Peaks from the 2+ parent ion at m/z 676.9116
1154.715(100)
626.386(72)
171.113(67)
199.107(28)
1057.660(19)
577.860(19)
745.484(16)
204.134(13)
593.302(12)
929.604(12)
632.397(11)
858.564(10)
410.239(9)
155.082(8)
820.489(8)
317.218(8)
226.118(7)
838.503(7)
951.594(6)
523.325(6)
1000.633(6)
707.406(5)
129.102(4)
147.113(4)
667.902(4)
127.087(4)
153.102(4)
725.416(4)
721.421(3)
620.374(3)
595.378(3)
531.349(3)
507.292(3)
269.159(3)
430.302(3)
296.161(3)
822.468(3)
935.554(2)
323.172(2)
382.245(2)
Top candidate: TPPGAAIITTLLGK
Reliability: 0.99
Runners-up: n/a
Modified residues: none; Precursor mass error: +0.8 ppm; Intensity explained: 88%; Bond coverage: 13 of 13; From protein: Fumarate reductase (SMACR_07424, A0A8S8ZMB7); Location: 197-210; Taxon: Sordaria macrospora; Neutral mass: 1351.809 Da; Residues the ladder does not order: none
Fragment matches: [(1154.715, "y12"), (626.386, "y13^2"), (171.113, "a2"), (199.107, "b2"), (1057.660, "y11"), (577.860, "y12^2"), (745.484, "y7"), (204.134, "y2"), (929.604, "y9"), (632.397, "y6"), (858.564, "y8"), (410.239, "int. PGAAI"), (155.082, "int. PG"), (317.218, "y3"), (226.118, "int. PGA"), (523.325, "int. PGAAII"), (1000.633, "y10"), (129.102, "y1-H2O"), (147.113, "y1"), (667.902, "parent-H2O^2"), (127.087, "int. PG-CO"), (721.421, "b8"), (531.349, "y5"), (507.292, "int. PPGAAI"), (430.302, "y4"), (296.161, "b3"), (822.468, "b9"), (323.172, "int. PPGA")]

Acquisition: The biological source of the sample is Sordaria macrospora. Conditions of this sample: strain: R19027 (wild type); genotype: wild type; genome: PRJNA391581; material: mycelium; time: 7 days; medium: BMM liquid medium; method: trypsin digestion, pH 8. Protease: trypsin.